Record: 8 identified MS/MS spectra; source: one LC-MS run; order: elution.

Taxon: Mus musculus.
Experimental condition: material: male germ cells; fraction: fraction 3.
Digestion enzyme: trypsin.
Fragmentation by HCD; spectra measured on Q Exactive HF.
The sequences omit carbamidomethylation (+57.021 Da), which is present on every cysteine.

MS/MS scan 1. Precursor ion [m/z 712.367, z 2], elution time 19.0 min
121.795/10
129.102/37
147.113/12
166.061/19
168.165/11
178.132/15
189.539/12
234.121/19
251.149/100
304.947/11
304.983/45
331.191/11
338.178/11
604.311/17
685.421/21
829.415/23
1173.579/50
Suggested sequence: LHSEKPQPSSWK
Certainty: 90%
Assigned peaks: y(1)-H2O 129.102, y(1) 147.113, b(2) 251.149, b(3) 338.178, y(5) 604.311, y(7) 829.415, y(10) 1173.579

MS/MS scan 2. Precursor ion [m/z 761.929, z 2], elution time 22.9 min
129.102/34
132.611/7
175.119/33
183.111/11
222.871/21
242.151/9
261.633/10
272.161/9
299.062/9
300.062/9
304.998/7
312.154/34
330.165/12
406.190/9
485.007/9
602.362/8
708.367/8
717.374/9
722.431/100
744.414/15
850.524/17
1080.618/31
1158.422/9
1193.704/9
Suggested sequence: LSEITEKPPRPQK
Certainty: 90%
Assigned peaks: y(1)-H2O 129.102, b(2)-H2O 183.111, b(3)-H2O 312.154, b(3) 330.165, y(6) 722.431, y(7) 850.524, y(9) 1080.618, y(10) 1193.704

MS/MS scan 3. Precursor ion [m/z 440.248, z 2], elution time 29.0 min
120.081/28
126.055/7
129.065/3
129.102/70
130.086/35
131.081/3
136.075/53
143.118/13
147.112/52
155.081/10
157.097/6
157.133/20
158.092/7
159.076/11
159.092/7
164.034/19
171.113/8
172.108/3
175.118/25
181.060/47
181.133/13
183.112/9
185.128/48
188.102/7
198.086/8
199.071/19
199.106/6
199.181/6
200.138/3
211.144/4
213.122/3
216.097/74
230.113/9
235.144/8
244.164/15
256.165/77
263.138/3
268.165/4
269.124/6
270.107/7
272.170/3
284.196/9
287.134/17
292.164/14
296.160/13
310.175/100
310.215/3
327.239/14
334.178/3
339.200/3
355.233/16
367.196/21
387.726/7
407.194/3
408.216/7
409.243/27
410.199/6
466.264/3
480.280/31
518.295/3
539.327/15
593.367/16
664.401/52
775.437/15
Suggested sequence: SQALAVYK
Certainty: 99%
Assigned peaks: y(1)-H2O 129.102, y(1)-NH3 130.086, Y immonium 136.075, internal AV-CO 143.118, y(1) 147.112, internal AL-CO 157.133, internal AV 171.113, internal AL 185.128, a(2) 188.102, b(2)-H2O 198.086, b(2)-NH3 199.071, b(2) 216.097, internal VY-CO 235.144, internal ALA 256.165, internal VY 263.138, b(3)-H2O 269.124, b(3)-NH3 270.107, internal LAV 284.196, b(3) 287.134, y(2)-H2O 292.164, y(2) 310.175, internal ALAV 355.233, y(3) 409.243, y(4) 480.280, y(5) 593.367, y(6) 664.401, y(7)-NH3 775.437

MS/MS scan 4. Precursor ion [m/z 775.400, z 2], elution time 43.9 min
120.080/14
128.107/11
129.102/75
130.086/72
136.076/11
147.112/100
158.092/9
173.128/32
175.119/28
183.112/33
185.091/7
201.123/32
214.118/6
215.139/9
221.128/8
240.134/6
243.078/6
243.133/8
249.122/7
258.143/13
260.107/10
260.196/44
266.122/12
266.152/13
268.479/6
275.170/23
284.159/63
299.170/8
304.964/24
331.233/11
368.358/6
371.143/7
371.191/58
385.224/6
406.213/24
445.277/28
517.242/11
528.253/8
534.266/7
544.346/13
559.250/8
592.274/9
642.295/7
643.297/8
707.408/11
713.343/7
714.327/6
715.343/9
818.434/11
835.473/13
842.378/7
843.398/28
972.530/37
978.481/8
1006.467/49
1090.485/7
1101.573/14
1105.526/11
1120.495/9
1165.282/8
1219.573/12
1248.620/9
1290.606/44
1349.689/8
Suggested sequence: VTTFEHQYVNAIK
Certainty: 99%
Assigned peaks: F immonium 120.080, y(1)-H2O 129.102, y(1)-NH3 130.086, Y immonium 136.076, y(1) 147.112, a(2) 173.128, b(2)-H2O 183.112, b(2) 201.123, internal VN 214.118, internal TF-CO 221.128, internal TF 249.122, y(2) 260.196, internal HQ 266.122, b(3)-H2O 284.159, internal NAI 299.170, y(3) 331.233, y(4) 445.277, internal HQYV 528.253, y(5) 544.346, y(6) 707.408, b(6) 715.343, y(7)-NH3 818.434, y(7) 835.473, b(7) 843.398, y(8) 972.530, b(8) 1006.467, y(9) 1101.573, b(9) 1105.526, b(10) 1219.573, y(10) 1248.620, b(11) 1290.606, y(11) 1349.689

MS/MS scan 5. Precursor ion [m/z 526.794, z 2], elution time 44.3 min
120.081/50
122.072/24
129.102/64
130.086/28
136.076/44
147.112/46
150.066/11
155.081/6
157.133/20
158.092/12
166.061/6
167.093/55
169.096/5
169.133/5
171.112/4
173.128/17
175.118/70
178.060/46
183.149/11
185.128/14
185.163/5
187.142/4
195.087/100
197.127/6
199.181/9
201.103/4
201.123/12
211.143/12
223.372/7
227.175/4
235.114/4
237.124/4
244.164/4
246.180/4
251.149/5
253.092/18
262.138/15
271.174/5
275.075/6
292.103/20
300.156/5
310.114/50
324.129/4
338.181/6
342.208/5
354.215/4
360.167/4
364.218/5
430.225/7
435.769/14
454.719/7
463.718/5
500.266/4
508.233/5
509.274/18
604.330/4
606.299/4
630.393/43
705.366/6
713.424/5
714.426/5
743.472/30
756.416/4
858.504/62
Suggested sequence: GHDISLAALR
Certainty: 90%
Assigned peaks: internal LA-CO 157.133, y(1)-NH3 158.092, a(2) 167.093, internal IS-CO 173.128, y(1) 175.118, internal LA 185.128, b(2) 195.087, internal IS 201.123, internal HD 253.092, y(2)-NH3 271.174, b(3)-H2O 292.103, b(3) 310.114, y(6) 630.393, y(7) 743.472, y(8) 858.504

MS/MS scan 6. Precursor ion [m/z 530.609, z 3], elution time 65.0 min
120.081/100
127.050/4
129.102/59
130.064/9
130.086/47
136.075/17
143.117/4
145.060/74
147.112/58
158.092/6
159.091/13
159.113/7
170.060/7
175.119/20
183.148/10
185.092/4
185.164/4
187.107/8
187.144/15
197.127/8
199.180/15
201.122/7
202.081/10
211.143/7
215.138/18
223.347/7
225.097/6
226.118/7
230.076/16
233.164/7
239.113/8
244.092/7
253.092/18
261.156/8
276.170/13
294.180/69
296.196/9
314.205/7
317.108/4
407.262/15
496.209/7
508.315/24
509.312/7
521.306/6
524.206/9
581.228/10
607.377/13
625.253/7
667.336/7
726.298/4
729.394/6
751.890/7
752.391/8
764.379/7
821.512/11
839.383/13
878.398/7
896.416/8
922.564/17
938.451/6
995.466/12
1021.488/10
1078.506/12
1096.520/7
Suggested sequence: SGGDVDHTTLVTLFK
Certainty: 99%
Assigned peaks: F immonium 120.081, b(2)-H2O 127.050, y(1)-H2O 129.102, y(1)-NH3 130.086, b(2) 145.060, y(1) 147.112, internal TL-CO 187.144, internal TL-H2O 197.127, internal VT 201.122, b(3) 202.081, internal TL 215.138, internal DH-CO 225.097, internal GGD 230.076, internal LF-CO 233.164, internal HT 239.113, internal DH 253.092, internal LF 261.156, y(2)-H2O 276.170, y(2) 294.180, internal TLV-H2O 296.196, internal TLV 314.205, b(4) 317.108, y(3) 407.262, y(4) 508.315, y(9)-H2O²⁺ 521.306, y(5) 607.377, y(14)²⁺ 751.890, y(14)²⁺ 13C 752.391, y(7) 821.512, y(8) 922.564

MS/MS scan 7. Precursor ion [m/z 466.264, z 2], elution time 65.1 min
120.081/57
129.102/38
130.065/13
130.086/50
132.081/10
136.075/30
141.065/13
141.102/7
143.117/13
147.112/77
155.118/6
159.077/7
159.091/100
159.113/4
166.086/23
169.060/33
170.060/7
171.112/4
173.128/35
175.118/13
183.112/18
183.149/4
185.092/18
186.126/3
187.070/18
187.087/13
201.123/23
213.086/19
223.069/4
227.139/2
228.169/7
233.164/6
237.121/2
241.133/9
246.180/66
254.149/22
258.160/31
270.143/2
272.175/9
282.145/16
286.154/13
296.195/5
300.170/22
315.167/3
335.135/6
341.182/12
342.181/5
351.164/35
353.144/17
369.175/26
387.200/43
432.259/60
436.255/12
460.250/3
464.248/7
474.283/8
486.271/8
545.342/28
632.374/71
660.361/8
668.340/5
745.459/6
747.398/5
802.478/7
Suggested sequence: EGLSLWVK
Certainty: 99%
Assigned peaks: y(1)-H2O 129.102, y(1)-NH3 130.086, internal GL-CO 143.117, y(1) 147.112, a(2) 159.077, W immonium 159.091, b(2)-H2O 169.060, internal GL 171.112, internal LS-CO 173.128, internal LS-H2O 183.112, b(2) 187.070, internal LS 201.123, y(2)-H2O 228.169, y(2) 246.180, internal WV-CO 258.160, internal LW-CO 272.175, b(3)-H2O 282.145, internal WV 286.154, internal LW 300.170, b(4)-H2O 369.175, internal SLW 387.200, y(3) 432.259, internal SLWV 486.271, y(4) 545.342, y(5) 632.374, b(6)-H2O 668.340, y(6) 745.459, y(7) 802.478

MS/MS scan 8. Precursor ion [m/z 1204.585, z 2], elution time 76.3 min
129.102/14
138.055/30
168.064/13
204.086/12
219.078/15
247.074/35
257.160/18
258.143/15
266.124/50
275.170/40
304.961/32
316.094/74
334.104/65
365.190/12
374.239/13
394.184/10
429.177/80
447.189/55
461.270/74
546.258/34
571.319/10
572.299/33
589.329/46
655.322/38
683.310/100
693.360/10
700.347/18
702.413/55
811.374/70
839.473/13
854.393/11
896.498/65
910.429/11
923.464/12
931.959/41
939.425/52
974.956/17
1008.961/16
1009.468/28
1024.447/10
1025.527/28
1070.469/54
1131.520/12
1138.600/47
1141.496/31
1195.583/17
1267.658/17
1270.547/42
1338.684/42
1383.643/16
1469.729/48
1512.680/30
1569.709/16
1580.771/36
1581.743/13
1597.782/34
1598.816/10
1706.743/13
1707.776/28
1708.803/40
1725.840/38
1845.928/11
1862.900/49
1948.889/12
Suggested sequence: DMSLVHQQMAELEGHLQSVQK
Certainty: 99%
Assigned peaks: y(1)-H2O 129.102, a(2) 219.078, b(2) 247.074, y(2)-H2O 257.160, y(2)-NH3 258.143, internal HQ 266.124, y(2) 275.170, b(3)-H2O 316.094, b(3) 334.104, internal VHQ 365.190, y(3) 374.239, internal HQQ 394.184, b(4)-H2O 429.177, b(4) 447.189, y(4) 461.270, b(5) 546.258, y(5)-H2O 571.319, y(5)-NH3 572.299, y(5) 589.329, a(6) 655.322, b(6) 683.310, y(6) 702.413, b(7) 811.374, y(7) 839.473, y(8) 896.498, b(16)²⁺ 910.429, y(16)-NH3²⁺ 923.464, y(16)²⁺ 931.959, b(8) 939.425, b(18)-H2O²⁺ 1008.961, b(18)-NH3²⁺ 1009.468, y(9) 1025.527, b(9) 1070.469, b(20)²⁺ 1131.520, y(10) 1138.600, b(10) 1141.496, precursor-H2O²⁺ 1195.583, y(11) 1267.658, b(11) 1270.547, y(12) 1338.684, b(12) 1383.643, y(13) 1469.729, b(13) 1512.680, b(14) 1569.709, y(14)-NH3 1580.771, y(14) 1597.782, b(15) 1706.743, y(15)-NH3 1708.803, y(15) 1725.840, y(16) 1862.900